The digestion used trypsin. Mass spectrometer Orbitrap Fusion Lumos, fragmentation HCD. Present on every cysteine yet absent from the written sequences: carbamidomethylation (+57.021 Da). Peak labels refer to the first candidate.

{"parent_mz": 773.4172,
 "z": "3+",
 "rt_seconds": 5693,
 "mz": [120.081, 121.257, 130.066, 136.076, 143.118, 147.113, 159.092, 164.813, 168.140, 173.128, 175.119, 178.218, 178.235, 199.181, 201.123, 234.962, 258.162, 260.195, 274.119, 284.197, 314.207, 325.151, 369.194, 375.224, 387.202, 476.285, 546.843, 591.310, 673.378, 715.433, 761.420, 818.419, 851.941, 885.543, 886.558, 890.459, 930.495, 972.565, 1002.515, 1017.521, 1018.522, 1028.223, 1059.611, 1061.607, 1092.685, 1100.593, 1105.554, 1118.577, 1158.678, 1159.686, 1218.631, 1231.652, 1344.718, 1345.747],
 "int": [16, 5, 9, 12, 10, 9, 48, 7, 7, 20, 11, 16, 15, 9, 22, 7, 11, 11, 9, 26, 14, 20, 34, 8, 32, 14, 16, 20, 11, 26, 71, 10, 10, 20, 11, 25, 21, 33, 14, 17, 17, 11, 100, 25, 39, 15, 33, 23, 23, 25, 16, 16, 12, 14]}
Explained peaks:
143.12,a2
175.12,y1
284.20,b3
476.29,y4
591.31,y5
761.42,y7
890.46,y8
930.50,b9
1018.52,y9
1100.59,b11
1105.55,y10
1218.63,y11
Likeliest peptide: GLLIGEIM[+15.9949]SAVLSQEGIDSLTR
Reliability: 90%
Modifications: oxidation on M8; Formula: C99H172N26O35S; Calculated monoisotopic mass: 2317.2199 Da; Error: +4.2 ppm; Share of listed intensity explained: 26%; Bond coverage: 10 of 21; Observed mass: 2317.230 Da